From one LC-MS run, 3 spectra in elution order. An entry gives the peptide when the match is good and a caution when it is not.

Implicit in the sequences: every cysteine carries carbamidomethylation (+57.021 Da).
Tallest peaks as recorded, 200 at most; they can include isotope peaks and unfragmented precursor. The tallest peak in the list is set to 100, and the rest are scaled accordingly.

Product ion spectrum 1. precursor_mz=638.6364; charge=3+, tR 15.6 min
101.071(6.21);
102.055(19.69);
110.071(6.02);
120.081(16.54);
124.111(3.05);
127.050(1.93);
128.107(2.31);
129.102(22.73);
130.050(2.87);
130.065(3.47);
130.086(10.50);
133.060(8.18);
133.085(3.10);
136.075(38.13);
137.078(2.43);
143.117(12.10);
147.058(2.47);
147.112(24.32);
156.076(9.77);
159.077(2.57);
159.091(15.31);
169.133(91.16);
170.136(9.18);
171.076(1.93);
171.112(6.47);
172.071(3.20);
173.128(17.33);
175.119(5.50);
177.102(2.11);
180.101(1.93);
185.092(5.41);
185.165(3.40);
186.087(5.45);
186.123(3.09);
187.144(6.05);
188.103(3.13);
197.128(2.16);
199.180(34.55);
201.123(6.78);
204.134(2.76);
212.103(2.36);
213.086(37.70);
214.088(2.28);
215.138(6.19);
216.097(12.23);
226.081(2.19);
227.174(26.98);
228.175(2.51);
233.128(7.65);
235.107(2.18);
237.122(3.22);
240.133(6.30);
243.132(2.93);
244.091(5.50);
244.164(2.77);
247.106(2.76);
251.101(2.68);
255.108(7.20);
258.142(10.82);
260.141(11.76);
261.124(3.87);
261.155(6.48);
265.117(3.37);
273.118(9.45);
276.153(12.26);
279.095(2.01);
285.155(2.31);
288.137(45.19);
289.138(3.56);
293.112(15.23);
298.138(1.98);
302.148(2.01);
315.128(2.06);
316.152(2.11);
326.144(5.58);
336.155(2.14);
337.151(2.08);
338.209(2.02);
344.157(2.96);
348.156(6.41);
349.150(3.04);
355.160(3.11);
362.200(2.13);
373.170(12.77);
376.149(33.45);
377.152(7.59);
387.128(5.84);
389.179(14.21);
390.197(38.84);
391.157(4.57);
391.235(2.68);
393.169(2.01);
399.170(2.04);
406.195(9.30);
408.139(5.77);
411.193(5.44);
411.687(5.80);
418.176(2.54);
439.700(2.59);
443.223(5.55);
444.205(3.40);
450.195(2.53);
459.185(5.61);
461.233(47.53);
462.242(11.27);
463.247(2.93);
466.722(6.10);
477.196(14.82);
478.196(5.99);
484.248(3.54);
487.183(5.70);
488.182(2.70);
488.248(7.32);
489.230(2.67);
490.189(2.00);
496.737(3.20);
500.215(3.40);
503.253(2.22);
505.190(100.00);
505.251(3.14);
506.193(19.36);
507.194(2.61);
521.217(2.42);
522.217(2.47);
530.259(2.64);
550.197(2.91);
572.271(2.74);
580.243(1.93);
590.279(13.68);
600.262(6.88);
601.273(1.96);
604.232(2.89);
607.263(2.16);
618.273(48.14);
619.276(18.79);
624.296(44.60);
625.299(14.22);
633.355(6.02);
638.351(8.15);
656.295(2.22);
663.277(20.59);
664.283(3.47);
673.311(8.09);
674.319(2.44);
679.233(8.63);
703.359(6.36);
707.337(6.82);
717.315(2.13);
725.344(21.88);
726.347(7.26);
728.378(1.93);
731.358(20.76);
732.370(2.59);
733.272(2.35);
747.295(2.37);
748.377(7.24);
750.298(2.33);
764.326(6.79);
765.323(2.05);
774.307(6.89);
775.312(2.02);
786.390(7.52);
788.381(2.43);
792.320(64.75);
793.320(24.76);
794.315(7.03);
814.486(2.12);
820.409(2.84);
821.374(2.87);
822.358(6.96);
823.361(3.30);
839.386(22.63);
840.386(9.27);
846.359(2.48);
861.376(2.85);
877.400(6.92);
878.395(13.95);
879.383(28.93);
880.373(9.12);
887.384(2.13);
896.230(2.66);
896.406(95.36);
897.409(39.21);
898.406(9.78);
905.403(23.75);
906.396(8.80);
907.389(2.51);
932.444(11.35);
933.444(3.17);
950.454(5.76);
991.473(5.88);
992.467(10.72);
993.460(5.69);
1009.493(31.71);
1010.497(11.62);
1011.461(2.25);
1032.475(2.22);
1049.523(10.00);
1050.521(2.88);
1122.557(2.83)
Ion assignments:
102.055  imm E
129.102  a1
130.086  y1-NH3
136.075  imm Y
137.078  imm Y isotope
143.117  int. LG-CO
147.112  y1
171.112  int. LG
172.071  int. GN
185.092  int. PD-CO
186.087  int. AN
188.103  int. NT-CO
199.180  int. IL-CO
213.086  int. PD
214.088  int. PD isotope
215.138  int. EI-CO
216.097  int. NT
226.081  int. NE-H2O
227.174  int. IL
228.175  int. IL isotope
235.107  int. YA
237.122  int. TY-CO
243.132  int. EI
244.091  int. NE
247.106  int. TY-H2O
251.101  int. DY-CO
255.108  int. GNT-H2O
258.142  y2-H2O
260.141  a2
265.117  int. TY
273.118  int. GNT
276.153  y2
279.095  int. DY
285.155  int. LGN
288.137  b2
289.138  b2 isotope
293.112  int. YE
315.128  int. ANE
336.155  int. TYA
349.150  int. YAN
373.170  y3-NH3
376.149  int. PDY
377.152  int. PDY isotope
390.197  y3
406.195  int. YEI
408.139  int. DYE
411.193  y7-H2O²⁺
411.687  y7-NH3²⁺
439.700  y8-H2O²⁺
443.223  y4-H2O
444.205  y4-NH3
450.195  int. NTYA
461.233  y4
496.737  y9-NH3²⁺
500.215  b4
505.190  int. PDYE
505.251  y9²⁺
506.193  int. PDYE isotope
507.194  int. PDYE 2nd isotope
618.273  int. PDYEI
619.276  int. PDYEI isotope
624.296  y5
625.299  y5 isotope
663.277  b5
664.283  b5 isotope
707.337  y6-H2O
725.344  y6
726.347  y6 isotope
731.358  int. PDYEIL
764.326  a6
765.323  a6 isotope
774.307  b6-H2O
775.312  b6-H2O isotope
792.320  b6
793.320  b6 isotope
821.374  y7-H2O
822.358  y7-NH3
823.361  y7-NH3 isotope
839.386  y7
840.386  y7 isotope
878.395  y8-H2O
879.383  y8-NH3
896.406  y8
897.409  y8 isotope
898.406  y8 2nd isotope
905.403  b7
991.473  y9-H2O
992.467  y9-NH3
1009.493  y9
1010.497  y9 isotope
Best candidate: [Carbamyl]-LMPDYEILGNTYANEK 80% or something unlisted 20%

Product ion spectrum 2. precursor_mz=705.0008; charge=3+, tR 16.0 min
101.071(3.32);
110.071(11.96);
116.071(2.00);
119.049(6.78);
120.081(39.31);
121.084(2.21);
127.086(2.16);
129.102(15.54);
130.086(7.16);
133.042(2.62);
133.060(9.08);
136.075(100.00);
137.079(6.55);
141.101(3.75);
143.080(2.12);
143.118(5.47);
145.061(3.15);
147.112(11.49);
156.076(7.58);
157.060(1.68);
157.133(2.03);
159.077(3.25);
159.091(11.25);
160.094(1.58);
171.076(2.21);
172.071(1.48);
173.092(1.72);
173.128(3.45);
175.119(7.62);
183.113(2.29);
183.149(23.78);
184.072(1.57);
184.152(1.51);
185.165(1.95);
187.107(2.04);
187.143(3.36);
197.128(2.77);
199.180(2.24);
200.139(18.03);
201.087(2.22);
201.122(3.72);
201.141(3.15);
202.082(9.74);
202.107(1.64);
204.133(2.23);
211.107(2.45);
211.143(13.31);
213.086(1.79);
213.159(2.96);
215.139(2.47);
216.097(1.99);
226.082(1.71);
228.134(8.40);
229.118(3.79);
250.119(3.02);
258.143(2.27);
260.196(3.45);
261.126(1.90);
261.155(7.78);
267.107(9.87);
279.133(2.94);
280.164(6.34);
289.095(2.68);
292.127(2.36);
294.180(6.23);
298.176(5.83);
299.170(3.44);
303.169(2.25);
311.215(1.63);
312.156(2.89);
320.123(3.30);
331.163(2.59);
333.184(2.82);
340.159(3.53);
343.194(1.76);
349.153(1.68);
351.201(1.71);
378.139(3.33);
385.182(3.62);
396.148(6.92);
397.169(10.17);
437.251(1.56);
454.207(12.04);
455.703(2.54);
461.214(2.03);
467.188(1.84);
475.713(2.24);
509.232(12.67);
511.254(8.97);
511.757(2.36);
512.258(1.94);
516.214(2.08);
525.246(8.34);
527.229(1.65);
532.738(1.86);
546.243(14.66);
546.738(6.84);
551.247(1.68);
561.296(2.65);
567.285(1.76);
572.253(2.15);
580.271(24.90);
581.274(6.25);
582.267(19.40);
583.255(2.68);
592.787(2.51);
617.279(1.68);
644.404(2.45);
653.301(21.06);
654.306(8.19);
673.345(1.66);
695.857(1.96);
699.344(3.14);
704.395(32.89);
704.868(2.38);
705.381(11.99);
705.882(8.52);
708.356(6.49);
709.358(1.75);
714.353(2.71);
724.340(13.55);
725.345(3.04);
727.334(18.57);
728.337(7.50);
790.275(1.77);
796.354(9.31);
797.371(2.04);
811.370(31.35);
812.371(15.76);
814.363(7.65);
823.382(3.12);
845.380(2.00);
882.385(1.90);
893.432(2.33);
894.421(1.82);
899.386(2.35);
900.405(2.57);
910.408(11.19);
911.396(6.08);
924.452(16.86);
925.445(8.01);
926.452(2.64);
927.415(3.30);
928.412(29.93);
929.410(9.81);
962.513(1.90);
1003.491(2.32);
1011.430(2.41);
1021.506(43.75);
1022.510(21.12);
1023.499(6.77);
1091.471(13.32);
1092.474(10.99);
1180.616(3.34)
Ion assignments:
110.071  imm H
120.081  imm F
121.084  imm F isotope
129.102  y1-H2O
130.086  y1-NH3
133.042  imm C(cam)
136.075  imm Y
137.079  imm Y isotope
143.080  int. AA
147.112  y1
159.077  int. SA
173.128  int. LS-CO
183.113  int. LS-H2O
183.149  int. PL-CO
184.072  int. SN-H2O
184.152  int. PL-CO isotope
201.122  int. LS
202.082  int. SN
211.143  int. PL
267.107  b2
280.164  int. PLS-H2O
289.095  int. GAC
294.180  y2
298.176  int. PLS
343.194  int. LSAA
378.139  b3-H2O
396.148  b3
454.207  y3
455.703  b8-H2O²⁺
509.232  b4
511.254  y10²⁺
511.757  y10²⁺ isotope
512.258  y10²⁺ 2nd isotope
525.246  y4
546.243  b9²⁺
580.271  b5
581.274  b5 isotope
582.267  y5
592.787  y11²⁺
653.301  y6
654.306  y6 isotope
699.344  a6
724.340  y7
725.345  y7 isotope
727.334  b6
728.337  b6 isotope
796.354  b7-H2O
811.370  y8
812.371  y8 isotope
814.363  b7
910.408  b8-H2O
924.452  y9
928.412  b8
929.410  b8 isotope
1003.491  y10-H2O
1021.506  y10
1022.510  y10 isotope
1091.471  b9
1092.474  b9 isotope
Best candidate: HEEIAFSNYPLSAAGACFK selected as M+1 99%

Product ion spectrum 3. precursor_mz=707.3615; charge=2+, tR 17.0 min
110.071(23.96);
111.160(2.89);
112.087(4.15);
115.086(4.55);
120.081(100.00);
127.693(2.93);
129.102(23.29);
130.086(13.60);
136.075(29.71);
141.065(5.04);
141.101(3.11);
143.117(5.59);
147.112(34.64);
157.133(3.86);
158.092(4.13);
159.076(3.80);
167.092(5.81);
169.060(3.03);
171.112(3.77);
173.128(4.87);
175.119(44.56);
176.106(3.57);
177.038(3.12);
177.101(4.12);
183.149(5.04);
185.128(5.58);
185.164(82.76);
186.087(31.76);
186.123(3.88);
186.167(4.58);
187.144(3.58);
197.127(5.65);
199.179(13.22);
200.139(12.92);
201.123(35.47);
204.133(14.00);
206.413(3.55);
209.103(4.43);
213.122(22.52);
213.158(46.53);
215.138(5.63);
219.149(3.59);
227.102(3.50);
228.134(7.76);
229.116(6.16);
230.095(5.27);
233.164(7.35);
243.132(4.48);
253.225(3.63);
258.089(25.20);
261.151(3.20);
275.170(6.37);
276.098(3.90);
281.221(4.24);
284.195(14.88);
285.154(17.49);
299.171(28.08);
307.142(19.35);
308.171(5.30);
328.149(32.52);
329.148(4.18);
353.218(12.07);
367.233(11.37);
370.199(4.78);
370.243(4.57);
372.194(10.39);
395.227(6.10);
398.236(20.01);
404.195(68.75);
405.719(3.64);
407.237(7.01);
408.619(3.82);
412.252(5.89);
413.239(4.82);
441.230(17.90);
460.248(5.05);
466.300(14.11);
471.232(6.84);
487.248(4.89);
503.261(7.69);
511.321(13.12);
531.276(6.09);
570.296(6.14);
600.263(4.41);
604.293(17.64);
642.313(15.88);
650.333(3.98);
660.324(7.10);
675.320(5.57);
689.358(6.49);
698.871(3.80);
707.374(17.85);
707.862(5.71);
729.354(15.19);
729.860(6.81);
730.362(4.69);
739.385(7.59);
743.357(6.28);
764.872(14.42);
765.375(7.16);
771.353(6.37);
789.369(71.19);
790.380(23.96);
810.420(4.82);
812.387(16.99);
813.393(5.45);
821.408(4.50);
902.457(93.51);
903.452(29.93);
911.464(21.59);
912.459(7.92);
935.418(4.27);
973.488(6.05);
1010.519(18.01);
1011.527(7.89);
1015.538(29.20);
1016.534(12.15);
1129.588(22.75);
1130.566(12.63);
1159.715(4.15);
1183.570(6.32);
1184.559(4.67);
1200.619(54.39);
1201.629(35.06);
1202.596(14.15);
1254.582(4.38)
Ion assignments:
110.071  imm H
129.102  y1-H2O
130.086  y1-NH3
136.075  imm Y
147.112  y1
185.128  a2
213.122  b2
307.142  y2
308.171  int. AHV
328.149  b3
370.199  y6²⁺
404.195  y3
405.719  y7²⁺
407.237  int. AHVV
413.239  a4
441.230  b4
471.232  int. YAHV
487.248  y8²⁺
503.261  y4
604.293  b5
675.320  b6
739.385  y6
810.420  y7
812.387  b7
813.393  b7 isotope
911.464  b8
912.459  b8 isotope
973.488  y8
1010.519  b9
1011.527  b9 isotope
1183.570  y10-H2O
Best candidate: [Formyl]-ALDLYAHVVPCK 85% or something unlisted 15%

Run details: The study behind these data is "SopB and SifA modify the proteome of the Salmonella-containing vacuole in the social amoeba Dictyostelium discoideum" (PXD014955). The study covers Dictyostelium discoideum and Salmonella enterica subsp. enterica serovar Typhimurium str. 14028S. Conditions of this sample: fraction: gel slice 7. The peptides result from digestion with trypsin. Acquisition: HCD on Q Exactive.